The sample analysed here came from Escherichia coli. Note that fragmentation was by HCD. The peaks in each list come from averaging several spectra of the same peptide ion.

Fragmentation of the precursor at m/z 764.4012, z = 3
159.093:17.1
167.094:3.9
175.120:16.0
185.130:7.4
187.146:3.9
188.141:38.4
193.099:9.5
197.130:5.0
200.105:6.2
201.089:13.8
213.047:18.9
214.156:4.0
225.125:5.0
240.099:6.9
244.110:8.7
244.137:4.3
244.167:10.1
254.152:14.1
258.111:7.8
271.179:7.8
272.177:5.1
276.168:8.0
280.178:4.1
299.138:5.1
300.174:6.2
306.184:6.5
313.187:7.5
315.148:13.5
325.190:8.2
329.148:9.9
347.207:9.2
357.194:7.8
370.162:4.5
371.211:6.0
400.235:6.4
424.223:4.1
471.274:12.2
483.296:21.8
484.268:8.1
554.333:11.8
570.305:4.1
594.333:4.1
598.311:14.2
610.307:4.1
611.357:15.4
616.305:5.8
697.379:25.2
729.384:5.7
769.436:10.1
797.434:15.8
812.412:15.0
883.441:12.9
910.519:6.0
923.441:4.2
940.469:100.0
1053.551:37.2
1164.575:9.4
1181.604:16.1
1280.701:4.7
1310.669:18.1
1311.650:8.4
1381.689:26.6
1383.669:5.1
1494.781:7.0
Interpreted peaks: y1 +R (175.120) | y2 +T (276.168) | y3 +A (347.207) | y4 +H (484.268) | y5 +N (598.311) | y6 +V (697.379) | y7 +D (812.412) | y8 +A (883.441) | y9 +G (940.469) | y10 +I (1053.551) | y11 +Q (1181.604) | y12 +E (1310.669) | y13 +A (1381.689) | y14 +I (1494.781) | b4 (483.296) | b5 +A (554.333) | b6 +G (611.357) | b7 +W (797.434) | b8 +I (910.519) | y9-NH3 (923.441) | y11-NH3 (1164.575) | b6-NH3 (594.333) | a2 (271.179) | a7 (769.436) | internal AL (185.130) | internal QA (200.105) | internal AE (201.089) | internal EQ-H2O (240.099) | internal GW (244.110) | internal EQ (258.111) | internal WI-CO (272.177) | internal WI (300.174) | internal QAL (313.187) | internal AGW (315.148) | internal AEQ (329.148) | internal GWI (357.194) | internal WIA (371.211) | W immonium (159.093)
Peptide: (cam)-IQALAGWIAEQIGADVNHATR
P(correct): 99%
Other contenders: n/a
Modifications: carbamidomethylation on the N-terminus
Formula: C100H159N31O31
Bonds covered: 17 of 20
From protein: Glycine--tRNA ligase beta subunit (glyS, P00961)
Organism: Escherichia coli